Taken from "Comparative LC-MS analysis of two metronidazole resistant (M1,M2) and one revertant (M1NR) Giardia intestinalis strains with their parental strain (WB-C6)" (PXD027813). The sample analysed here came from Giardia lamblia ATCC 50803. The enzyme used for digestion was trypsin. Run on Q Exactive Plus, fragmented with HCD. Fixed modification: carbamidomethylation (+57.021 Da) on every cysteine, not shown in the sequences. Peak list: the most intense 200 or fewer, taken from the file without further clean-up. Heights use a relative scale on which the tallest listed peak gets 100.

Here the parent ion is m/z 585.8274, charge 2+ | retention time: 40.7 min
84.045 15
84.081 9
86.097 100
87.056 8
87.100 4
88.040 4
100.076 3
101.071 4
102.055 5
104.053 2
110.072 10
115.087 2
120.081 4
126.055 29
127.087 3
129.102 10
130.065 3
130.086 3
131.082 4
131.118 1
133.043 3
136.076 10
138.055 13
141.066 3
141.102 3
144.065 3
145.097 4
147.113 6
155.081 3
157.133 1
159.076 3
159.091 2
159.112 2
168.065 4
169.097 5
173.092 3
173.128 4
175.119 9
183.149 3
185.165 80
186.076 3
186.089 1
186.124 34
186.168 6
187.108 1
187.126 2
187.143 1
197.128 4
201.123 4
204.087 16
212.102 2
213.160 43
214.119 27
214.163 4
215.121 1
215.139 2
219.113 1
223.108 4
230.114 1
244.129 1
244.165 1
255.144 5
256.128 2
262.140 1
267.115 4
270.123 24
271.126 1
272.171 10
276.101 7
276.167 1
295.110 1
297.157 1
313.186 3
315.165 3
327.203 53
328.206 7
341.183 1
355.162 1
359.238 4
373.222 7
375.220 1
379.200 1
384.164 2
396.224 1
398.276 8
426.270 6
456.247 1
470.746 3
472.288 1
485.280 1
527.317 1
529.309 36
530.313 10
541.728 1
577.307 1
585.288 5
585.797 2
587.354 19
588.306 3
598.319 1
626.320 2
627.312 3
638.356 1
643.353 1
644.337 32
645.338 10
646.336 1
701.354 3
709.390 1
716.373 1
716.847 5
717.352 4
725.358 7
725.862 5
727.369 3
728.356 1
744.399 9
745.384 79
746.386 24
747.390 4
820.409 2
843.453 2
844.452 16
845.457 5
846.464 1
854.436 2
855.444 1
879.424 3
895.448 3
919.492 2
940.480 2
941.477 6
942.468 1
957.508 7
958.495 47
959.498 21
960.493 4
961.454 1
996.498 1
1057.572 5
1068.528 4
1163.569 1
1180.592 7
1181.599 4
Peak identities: [(175.119, "y1"), (272.171, "y2"), (373.222, "y3"), (472.288, "y4"), (529.309, "y5"), (644.337, "y6"), (745.384, "y7"), (844.452, "y8"), (958.495, "y9"), (1057.572, "y10"), (213.160, "b2"), (327.203, "b3"), (426.270, "b4"), (527.317, "b5"), (255.144, "y2-NH3"), (626.320, "y6-H2O"), (627.312, "y6-NH3"), (727.369, "y7-H2O"), (728.356, "y7-NH3"), (940.480, "y9-H2O"), (941.477, "y9-NH3"), (470.746, "y9-H2O^2+"), (185.165, "a2"), (398.276, "a4"), (173.128, "VT-CO internal"), (186.124, "VN-CO internal"), (201.123, "VT internal"), (214.119, "VN internal"), (297.157, "NVT-H2O internal"), (313.186, "VNV internal"), (315.165, "NVT internal"), (86.097, "Imm-L/I"), (87.056, "Imm-N"), (87.100, "Imm-L/I isotope"), (187.126, "VN-CO internal isotope"), (214.163, "b2 isotope"), (215.121, "VN internal isotope"), (328.206, "b3 isotope"), (530.313, "y5 isotope"), (645.338, "y6 isotope"), (646.336, "y6 2nd isotope"), (746.386, "y7 isotope"), (747.390, "y7 2nd isotope"), (845.457, "y8 isotope"), (846.464, "y8 2nd isotope"), (959.498, "y9 isotope")]
Assignment: IVNVTN[+0.9840]GVTPR
Confidence in the match: 99%
Also possible: -
Mods: deamidation on N6; Theoretical neutral mass: 1169.6404 Da; Precursor error: -0.2 ppm; Explained intensity: 65%; Bond coverage: 10 of 10; From protein: Alpha-1,4 glucan phosphorylase (GL50803_006226, E2RTR2); Precursor neutral mass: 1169.640 Da